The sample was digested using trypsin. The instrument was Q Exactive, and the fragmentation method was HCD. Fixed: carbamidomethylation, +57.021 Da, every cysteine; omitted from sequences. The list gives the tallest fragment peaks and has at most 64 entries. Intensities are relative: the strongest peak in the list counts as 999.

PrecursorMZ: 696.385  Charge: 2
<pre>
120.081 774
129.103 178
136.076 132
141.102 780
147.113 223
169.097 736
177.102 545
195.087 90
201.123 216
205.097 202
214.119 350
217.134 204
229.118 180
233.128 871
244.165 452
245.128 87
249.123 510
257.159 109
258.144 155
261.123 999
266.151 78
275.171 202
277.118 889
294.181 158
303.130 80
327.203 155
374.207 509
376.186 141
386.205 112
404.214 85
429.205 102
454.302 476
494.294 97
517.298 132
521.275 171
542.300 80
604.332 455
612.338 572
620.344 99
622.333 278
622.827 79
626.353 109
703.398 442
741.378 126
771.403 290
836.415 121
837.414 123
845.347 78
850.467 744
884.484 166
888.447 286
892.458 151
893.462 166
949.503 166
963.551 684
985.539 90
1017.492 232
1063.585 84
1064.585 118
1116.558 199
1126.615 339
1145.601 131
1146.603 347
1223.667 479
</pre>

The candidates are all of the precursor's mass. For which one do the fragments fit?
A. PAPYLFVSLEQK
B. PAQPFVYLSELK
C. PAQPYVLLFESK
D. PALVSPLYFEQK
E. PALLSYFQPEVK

A
b and y ions matched: 14 for A, 4 for B, 4 for C, 6 for D and 6 for E.

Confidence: 99%
Ion assignments:
120.081  imm(F)
129.103  y1-H2O
136.076  imm(Y)
141.102  a2
147.113  y1
169.097  b2
257.159  y2-H2O
258.144  y2-NH3
266.151  b3
275.171  y2
374.207  internal PYL
386.205  y3-H2O
404.214  y3
517.298  y4
521.275  internal PYLF
542.300  b5
604.332  y5
612.338  y10 2+
620.344  internal PYLFV
703.398  y6
850.467  y7
963.551  y8
1126.615  y9
1223.667  y10